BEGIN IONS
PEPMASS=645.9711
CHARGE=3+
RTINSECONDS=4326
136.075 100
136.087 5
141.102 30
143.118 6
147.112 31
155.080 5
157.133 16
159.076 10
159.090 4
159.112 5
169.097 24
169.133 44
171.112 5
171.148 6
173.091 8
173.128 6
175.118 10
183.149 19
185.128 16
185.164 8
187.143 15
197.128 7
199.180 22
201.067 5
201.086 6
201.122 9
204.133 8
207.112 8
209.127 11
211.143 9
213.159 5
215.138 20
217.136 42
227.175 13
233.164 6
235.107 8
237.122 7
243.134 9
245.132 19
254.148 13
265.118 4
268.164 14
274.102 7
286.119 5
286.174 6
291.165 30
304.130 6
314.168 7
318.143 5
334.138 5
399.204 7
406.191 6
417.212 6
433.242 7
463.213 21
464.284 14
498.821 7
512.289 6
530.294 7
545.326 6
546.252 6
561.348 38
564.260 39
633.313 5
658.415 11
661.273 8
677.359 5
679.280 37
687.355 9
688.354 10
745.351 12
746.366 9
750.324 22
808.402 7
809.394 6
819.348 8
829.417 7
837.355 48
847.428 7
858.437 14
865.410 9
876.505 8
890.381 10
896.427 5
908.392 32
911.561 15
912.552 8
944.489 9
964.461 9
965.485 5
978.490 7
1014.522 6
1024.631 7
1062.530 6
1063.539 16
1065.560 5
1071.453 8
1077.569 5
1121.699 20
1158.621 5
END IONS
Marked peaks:
y1 +K: 147.11
y2 +G: 204.13
y3 +S: 291.17
y4 +D: 406.19
y5 +G: 463.21
y6 +T: 564.26
y7 +D: 679.28
y8 +A: 750.32
y9 +S: 837.36
y10 +A: 908.39
y11 +Y: 1071.45
b2 +LM: 245.13
b4 +AT: 417.21
b5 +L: 530.29
y6-H2O: 546.25
y7-H2O: 661.27
y9-H2O: 819.35
y10-H2O: 890.38
b4-H2O: 399.20
b5-H2O: 512.29
b8-H2O: 847.43
a2: 217.14
internal-ATL-H2O: 268.16
internal-SAD: 274.10
internal-MAT-H2O: 286.12
internal-ATL: 286.17
internal-MAT: 304.13
internal-ATLF: 433.24
immonium Y: 136.08
First choice: LMATLFSTYASADTGDSGK - 99%
PTMs: none | Formula: C83H130N20O31S | Intensity explained: 43% | Precursor neutral mass: 1934.891 Da
Apparently also in the isolation window: VNHALSEGLGVIAC[+125.0477]IGEK/3 at m/z 645.67, with y6 745.35, y7 858.44, b10 978.49, y9 1014.52, b11 1077.57

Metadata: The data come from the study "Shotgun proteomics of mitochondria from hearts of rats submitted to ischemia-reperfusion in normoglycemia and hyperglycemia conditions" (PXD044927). The biological source of the sample is Rattus norvegicus. Recorded for this sample: material: cardiac mitochondria; treatment: ex vivo ischemia-reperfusion; medium: hyperglycemic Krebs-Henseleit buffer. Protein cleavage by trypsin. Mass spectrometer: Q Exactive HF.